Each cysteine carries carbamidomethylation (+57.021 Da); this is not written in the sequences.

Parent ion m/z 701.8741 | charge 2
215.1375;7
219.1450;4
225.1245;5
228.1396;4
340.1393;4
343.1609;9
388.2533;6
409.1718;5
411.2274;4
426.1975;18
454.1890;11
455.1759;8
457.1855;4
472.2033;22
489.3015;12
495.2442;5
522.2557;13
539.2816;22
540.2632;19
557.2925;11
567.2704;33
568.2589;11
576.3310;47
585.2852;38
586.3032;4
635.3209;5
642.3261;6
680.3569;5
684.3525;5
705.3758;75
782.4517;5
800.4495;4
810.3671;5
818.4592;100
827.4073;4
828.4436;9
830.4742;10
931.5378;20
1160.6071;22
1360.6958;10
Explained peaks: 388.2533: y3 +QLK; 489.3015: y4 +T; 576.3310: y5 +S; 705.3758: y6 +E; 818.4592: y7 +L; 931.5378: y8 +I; 1160.6071: y10 +DN; 472.2033: b4; 585.2852: b5 +I; 827.4073: b7 +LE; 800.4495: y7-H2O; 225.1245: b2-H2O; 454.1890: b4-H2O; 455.1759: b4-NH3; 567.2704: b5-H2O; 568.2589: b5-NH3; 680.3569: b6-H2O; 215.1375: a2; 557.2925: a5; 343.1609: LDN internal
Peptide matches: {"ELDNILESTQLK": "confident, 99%"}
Modifications: none
Calculated mass: 1401.7351 Da
Precursor mass error: -1.1 ppm
Matched intensity: 74%
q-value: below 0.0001
From protein: Dynamin-like GTPase MGM1, mitochondrial (MGM1, P32266)
Protein positions: 634-645
Neutral mass: 1401.734 Da

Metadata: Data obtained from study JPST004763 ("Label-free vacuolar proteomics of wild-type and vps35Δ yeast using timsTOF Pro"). Taxon: Saccharomyces cerevisiae. Experimental condition: strain: BY4741; material: isolated vacuoles; genotype: vps35 deletion; time: stationary phase. The sample was digested using trypsin. Data acquired on timsTOF Pro.